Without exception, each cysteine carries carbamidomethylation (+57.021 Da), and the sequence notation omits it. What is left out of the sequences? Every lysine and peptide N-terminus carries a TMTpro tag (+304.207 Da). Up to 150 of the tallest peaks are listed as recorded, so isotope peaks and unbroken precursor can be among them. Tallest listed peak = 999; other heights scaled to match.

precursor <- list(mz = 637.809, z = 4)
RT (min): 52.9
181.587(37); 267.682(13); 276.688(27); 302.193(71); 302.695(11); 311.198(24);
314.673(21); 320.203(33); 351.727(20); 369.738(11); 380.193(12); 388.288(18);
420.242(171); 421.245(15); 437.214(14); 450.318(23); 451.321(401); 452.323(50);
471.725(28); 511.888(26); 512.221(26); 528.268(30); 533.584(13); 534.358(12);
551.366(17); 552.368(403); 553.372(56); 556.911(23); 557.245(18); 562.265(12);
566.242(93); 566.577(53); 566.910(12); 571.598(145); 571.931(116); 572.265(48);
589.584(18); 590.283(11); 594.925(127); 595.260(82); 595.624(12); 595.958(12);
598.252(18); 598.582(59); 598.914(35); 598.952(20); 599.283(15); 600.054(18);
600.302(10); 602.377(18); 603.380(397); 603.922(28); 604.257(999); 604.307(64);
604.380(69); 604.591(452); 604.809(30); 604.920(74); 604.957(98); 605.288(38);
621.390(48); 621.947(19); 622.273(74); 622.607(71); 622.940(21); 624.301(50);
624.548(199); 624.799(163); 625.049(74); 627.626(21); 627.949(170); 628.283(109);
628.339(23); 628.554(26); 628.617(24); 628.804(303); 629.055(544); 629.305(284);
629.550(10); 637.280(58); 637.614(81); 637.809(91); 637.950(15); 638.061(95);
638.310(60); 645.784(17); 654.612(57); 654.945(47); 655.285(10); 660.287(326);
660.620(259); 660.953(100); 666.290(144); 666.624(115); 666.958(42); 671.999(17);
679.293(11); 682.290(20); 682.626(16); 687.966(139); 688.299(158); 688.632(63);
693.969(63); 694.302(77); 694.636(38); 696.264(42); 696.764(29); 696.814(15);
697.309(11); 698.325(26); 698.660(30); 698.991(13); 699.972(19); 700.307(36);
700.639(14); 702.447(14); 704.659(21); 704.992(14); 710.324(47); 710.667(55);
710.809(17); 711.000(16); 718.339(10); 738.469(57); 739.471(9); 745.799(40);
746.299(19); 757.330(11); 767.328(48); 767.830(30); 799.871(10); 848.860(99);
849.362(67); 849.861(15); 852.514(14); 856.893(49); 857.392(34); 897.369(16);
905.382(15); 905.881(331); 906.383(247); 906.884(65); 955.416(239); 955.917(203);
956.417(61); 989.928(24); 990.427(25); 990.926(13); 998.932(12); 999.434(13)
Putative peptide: DAHMNS[Phospho]LHENYNVSTK
Confidence in the match: firm
Modifications: phosphorylation on S6; Elemental formula: C93[13C]14H169N26[15N]4O37PS; Matched intensity: 48%; Bond coverage: 11 of 15; Protein match: Uncharacterized protein (PF3D7_1140400, Q8IHW1); Location: 25-40; Neutral mass: 2547.207 Da; Residues whose order the peaks leave open: A2-H3, S6-H8, E9-N10
Peak annotations: 267.682 y2-18(2+) | 276.688 y2(2+) | 311.198 y3-18(2+) | 314.673 b3(2+) | 320.203 y3(2+) | 369.738 y4(2+) | 380.193 b4(2+) | 420.242 b1 | 421.245 b1 13C | 437.214 b5(2+) | 451.321 y1 | 452.323 y1 13C | 471.725 b6-98(2+) | 511.888 b10(3+) | 512.221 b10(3+) 13C | 528.268 b7-98(2+) | 534.358 y2-18 | 552.368 y2 | 553.372 y2 13C | 566.242 b11(3+) | 566.577 b11(3+) 13C | 566.910 b11(3+) 13C2 | 604.257 b12(3+) | 604.591 b12(3+) 13C | 604.920 b12(3+) 13C2 | 621.390 y3-18 | 628.339 b3 | 637.809 precursor(4+) | 638.061 precursor(4+) 13C | 638.310 precursor(4+) 13C2 | 645.784 b8(2+) | 666.290 b14(3+) | 666.624 b14(3+) 13C | 666.958 b14(3+) 13C2 | 699.972 b15(3+) | 700.307 b15(3+) 13C | 700.639 b15(3+) 13C2 | 718.339 b10-98(2+) | 738.469 y4 | 739.471 y4 13C | 767.328 b10(2+) | 767.830 b10(2+) 13C | 799.871 b11-98(2+) | 848.860 b11(2+) | 849.362 b11(2+) 13C | 849.861 b11(2+) 13C2 | 852.514 y5 | 856.893 b12-98(2+) | 857.392 b12-98(2+) 13C | 897.369 b12-17(2+) | 905.881 b12(2+) | 906.383 b12(2+) 13C | 906.884 b12(2+) 13C2 | 955.416 b13(2+) | 955.917 b13(2+) 13C | 956.417 b13(2+) 13C2 | 989.928 b14-18(2+) | 990.427 b14-18(2+) 13C | 990.926 b14-18(2+) 13C2 | 998.932 b14(2+) | 999.434 b14(2+) 13C

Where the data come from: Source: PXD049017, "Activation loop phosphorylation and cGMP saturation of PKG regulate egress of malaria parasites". The sample originates from Plasmodium falciparum 3D7. Experimental condition: strain: 3D7; material: schizonts; treatment: compound 2 for 2 h then washout for 15 min; extract: phosphopeptides (SMOAC TiO2 and Fe-NTA), high pH reversed-phase fraction; tmt mix: PKG-GFP control, pkg T695A and pkg T695E lines (rapamycin treated), 3 biological x 2 technical replicates; fraction: 4. Digestion: trypsin. Fragmentation: CID; instrument: Orbitrap Eclipse.